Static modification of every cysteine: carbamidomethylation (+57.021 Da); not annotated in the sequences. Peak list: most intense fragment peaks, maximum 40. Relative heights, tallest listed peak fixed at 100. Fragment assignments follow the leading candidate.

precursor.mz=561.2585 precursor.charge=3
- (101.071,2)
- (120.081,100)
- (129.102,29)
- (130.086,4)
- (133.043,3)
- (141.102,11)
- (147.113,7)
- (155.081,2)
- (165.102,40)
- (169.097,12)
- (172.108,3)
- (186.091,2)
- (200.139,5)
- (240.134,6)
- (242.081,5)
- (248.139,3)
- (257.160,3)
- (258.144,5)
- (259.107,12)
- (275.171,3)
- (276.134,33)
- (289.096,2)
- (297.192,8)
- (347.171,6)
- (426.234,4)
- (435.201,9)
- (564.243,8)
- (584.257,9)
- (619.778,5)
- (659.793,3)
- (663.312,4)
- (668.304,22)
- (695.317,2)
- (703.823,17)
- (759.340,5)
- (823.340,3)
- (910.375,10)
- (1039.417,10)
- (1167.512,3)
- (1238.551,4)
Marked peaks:
* 120.081 = imm F
* 276.134 = b2
* 129.102 = y1-18
* 668.304 = y11^2
* 703.823 = y12^2
* 259.107 = b2-17
* 169.097 = AP internal
* 141.102 = AP-28 internal
* 910.375 = y7
* 1039.417 = y8
* 435.201 = y3
* 584.257 = y9^2
* 297.192 = PAK internal
* 564.243 = y4
* 147.113 = y1
* 240.134 = APA internal
* 347.171 = b3
* 619.778 = y10^2
* 200.139 = AK internal
* 258.144 = y2-17
* 663.312 = y5
* 426.234 = PAKE internal
* 130.086 = y1-17
* 1238.551 = y10
* 275.171 = y2
* 1167.512 = y9
* 133.043 = imm C(cam)
* 823.340 = y6
* 257.160 = y2-18
* 659.793 = y11-17^2
* 248.139 = a2
* 289.096 = CQ internal
* 101.071 = imm Q
Call: FQAPAKESCVECQK
Match confidence: secure
Lower-ranked matches: none
Mods: only the fixed ones | Chemical formula: C70H112N20O24S2 | Theoretical neutral mass: 1680.7600 Da | Precursor mass error: -3.7 ppm | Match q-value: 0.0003 | From protein: LIM domain and actin-binding protein 1 (Lima1, Q9ERG0) | Residues: 380-393 | Neutral mass: 1680.754 Da | Order taken from the database: F1-Q2

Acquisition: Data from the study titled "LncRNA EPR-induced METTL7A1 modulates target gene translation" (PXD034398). Sample species: Mus musculus. Protein digestion was performed with trypsin. The spectra were recorded on Q Exactive.